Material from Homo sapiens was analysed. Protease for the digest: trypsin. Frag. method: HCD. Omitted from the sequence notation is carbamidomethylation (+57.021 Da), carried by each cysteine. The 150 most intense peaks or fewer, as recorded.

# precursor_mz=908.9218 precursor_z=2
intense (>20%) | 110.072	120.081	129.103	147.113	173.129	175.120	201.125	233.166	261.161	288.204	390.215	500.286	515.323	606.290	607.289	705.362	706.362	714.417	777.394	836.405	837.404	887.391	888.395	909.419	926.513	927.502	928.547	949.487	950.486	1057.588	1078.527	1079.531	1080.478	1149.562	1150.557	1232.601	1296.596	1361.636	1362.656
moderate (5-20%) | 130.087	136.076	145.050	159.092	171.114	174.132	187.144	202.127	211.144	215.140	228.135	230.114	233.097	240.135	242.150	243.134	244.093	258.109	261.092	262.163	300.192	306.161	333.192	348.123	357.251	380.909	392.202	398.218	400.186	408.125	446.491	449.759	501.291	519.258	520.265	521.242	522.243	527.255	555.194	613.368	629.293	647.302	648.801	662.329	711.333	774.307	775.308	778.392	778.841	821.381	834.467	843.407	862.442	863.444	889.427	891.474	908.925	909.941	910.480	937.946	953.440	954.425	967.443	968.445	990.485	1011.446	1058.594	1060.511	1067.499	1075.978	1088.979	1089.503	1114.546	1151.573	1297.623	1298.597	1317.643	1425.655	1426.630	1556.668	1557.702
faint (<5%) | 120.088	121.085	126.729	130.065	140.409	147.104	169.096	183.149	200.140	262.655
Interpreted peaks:
147.11  y(1) +K
333.19  y(2) +W
390.22  y(3) +G
519.26  y(4) +E
606.29  y(5) +S
705.36  y(6) +V
836.41  y(7) +M
949.49  y(8) +L
1078.53  y(9) +E
1149.56  y(10) +A
1296.60  y(11) +M(ox)
648.80  y(11)++
1425.66  y(12) +E
1556.67  y(13) +M
778.84  y(13)++
261.16  b(2) +LF
392.20  b(3) +M
521.24  b(4) +E
1298.60  b(11)
129.10  y(1)-H2O
130.09  y(1)-NH3
1060.51  y(9)-H2O
1232.60  y(11)-CH4SO
1361.64  y(12)-CH4SO
233.17  a(2)
908.93  parent++
215.14  int EL-CO
233.10  int ME-CO
243.13  int EL
261.09  int ME
348.12  int EM(ox)A
408.13  int MEM(ox)
555.19  int FMEM(ox)
120.08  immonium F
159.09  immonium W
121.09  immonium F 13C
262.16  b(2) 13C
520.27  y(4) 13C
607.29  y(5) 13C
706.36  y(6) 13C
837.40  y(7) 13C
950.49  y(8) 13C
1079.53  y(9) 13C
1150.56  y(10) 13C
Top hit: LFMEM(ox)AELMVSEGWK
Match confidence: high, 99%
Mods: oxidation on M5 | Chemical formula: C81H125N17O24S3 | Calculated monoisotopic mass: 1815.8246 Da | Precursor mass error: +2.5 ppm | Intensity explained: 50% | Backbone bonds with an ion: 13 of 14 | Protein match: Alpha-galactosidase A (GLA, P06280) | Protein positions: 68-82 | Species: Homo sapiens